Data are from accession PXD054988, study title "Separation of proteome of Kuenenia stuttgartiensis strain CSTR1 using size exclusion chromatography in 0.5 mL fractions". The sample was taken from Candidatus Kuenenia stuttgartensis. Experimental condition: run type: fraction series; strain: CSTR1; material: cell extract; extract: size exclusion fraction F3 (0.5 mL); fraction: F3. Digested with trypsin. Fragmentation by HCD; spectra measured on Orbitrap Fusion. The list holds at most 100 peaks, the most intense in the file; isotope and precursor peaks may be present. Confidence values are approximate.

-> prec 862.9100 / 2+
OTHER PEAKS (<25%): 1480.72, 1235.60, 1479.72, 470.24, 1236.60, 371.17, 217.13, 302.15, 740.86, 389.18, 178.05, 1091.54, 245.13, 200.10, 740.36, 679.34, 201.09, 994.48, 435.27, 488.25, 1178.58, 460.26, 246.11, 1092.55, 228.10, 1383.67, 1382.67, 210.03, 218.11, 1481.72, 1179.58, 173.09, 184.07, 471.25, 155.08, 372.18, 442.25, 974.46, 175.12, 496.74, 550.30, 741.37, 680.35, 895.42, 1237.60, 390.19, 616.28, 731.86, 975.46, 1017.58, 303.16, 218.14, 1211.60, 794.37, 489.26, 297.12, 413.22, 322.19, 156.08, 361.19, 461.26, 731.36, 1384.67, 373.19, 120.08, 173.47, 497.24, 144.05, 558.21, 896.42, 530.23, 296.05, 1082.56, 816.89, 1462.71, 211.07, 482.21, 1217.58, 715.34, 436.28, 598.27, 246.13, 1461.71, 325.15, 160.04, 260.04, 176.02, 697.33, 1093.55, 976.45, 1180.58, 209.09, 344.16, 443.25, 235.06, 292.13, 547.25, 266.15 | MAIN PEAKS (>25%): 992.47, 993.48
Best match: (cam)-STPFGSVPTDEDLFR, moderate, 65%
Annotation: 120.08 (imm. F), 175.12 (y1), 217.13 (PF-CO internal), 218.11 (a2), 218.14 (PF-CO internal isotope), 228.10 (b2-H2O), 245.13 (PF internal), 246.11 (b2), 246.13 (PF internal isotope), 292.13 (FGS internal), 302.15 (PFG internal), 303.16 (PFG internal isotope), 322.19 (y2), 325.15 (b3-H2O), 389.18 (PFGS internal), 390.19 (PFGS internal isotope), 435.27 (y3), 436.28 (y3 isotope), 488.25 (PFGSV internal), 489.26 (PFGSV internal isotope), 496.74 (y8++), 497.24 (y8++ isotope), 547.25 (b5), 550.30 (y4), 558.21 (PTDED internal), 616.28 (b6-H2O), 679.34 (y5), 680.35 (y5 isotope), 715.34 (b7-H2O), 731.36 (y13-H2O++), 731.86 (y13-H2O++ isotope), 740.36 (y13++), 740.86 (y13++ isotope), 741.37 (y13++ 2nd isotope), 794.37 (y6), 895.42 (y7), 896.42 (y7 isotope), 974.46 (y8-H2O), 975.46 (y8-H2O isotope), 992.47 (y8), 993.48 (y8 isotope), 994.48 (y8 2nd isotope), 1091.54 (y9), 1092.55 (y9 isotope), 1093.55 (y9 2nd isotope), 1178.58 (y10), 1179.58 (y10 isotope), 1180.58 (y10 2nd isotope), 1217.58 (y11-H2O), 1235.60 (y11), 1236.60 (y11 isotope), 1237.60 (y11 2nd isotope), 1382.67 (y12), 1383.67 (y12 isotope), 1384.67 (y12 2nd isotope), 1461.71 (y13-H2O), 1462.71 (y13-H2O isotope), 1479.72 (y13), 1480.72 (y13 isotope), 1481.72 (y13 2nd isotope)